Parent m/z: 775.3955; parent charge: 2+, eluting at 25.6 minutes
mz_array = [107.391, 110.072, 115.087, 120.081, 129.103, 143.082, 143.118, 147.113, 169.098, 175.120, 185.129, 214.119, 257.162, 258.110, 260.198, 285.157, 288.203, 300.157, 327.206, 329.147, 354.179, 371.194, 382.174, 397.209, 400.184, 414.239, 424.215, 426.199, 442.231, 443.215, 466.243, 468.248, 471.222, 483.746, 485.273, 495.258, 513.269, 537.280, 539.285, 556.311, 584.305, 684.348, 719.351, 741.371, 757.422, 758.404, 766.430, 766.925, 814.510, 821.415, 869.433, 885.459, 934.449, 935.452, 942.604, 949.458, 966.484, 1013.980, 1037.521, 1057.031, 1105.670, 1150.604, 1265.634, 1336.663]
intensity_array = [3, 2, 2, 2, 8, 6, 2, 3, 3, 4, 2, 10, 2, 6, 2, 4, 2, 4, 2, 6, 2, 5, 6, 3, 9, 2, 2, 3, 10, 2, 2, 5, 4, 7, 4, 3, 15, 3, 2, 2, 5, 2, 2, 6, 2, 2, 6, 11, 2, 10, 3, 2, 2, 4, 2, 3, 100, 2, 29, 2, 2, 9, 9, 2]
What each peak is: y(1) at 175.120, y(3) at 466.243, y(4) at 537.280, y(5) at 684.348, y(6) at 741.371, y(7) at 869.433, y(8) at 966.484, y(8)²⁺ at 483.746, y(9) at 1037.521, y(10) at 1150.604, y(11) at 1265.634, y(12) at 1336.663, b(2) at 143.082, b(3) at 214.119, b(4) at 285.157, b(5) at 400.184, b(6) at 513.269, b(7) at 584.305, y(8)-NH3 at 949.458, b(5)-H2O at 382.174, b(6)-H2O at 495.258, a(2) at 115.087, a(4) at 257.162, a(6) at 485.273, a(7) at 556.311, int AP at 169.098, int LA at 185.129, int AAD at 258.110, int ADL at 300.157, int AAAD at 329.147, int APQG at 354.179, int AADL at 371.194, int DLAP at 397.209, immonium F at 120.081
Peptide call: AAAADLAPQGFAYQR
Reliability: confident
Calculated monoisotopic mass: 1548.7685 Da | Precursor error: +5.1 ppm | Matched intensity: 73% | Bond coverage: 12 of 14 | Organism: Nitratidesulfovibrio vulgaris | Neutral mass: 1548.776 Da | Residues the ladder does not order: Y13-Q14

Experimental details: Organisms in this study: Nitratidesulfovibrio vulgaris str. Hildenborough and Methanococcus maripaludis S2. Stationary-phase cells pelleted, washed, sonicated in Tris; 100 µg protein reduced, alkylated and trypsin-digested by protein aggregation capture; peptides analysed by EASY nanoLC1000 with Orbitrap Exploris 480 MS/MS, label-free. Digestion was done with trypsin. Run on Orbitrap Exploris 480, fragmented with HCD.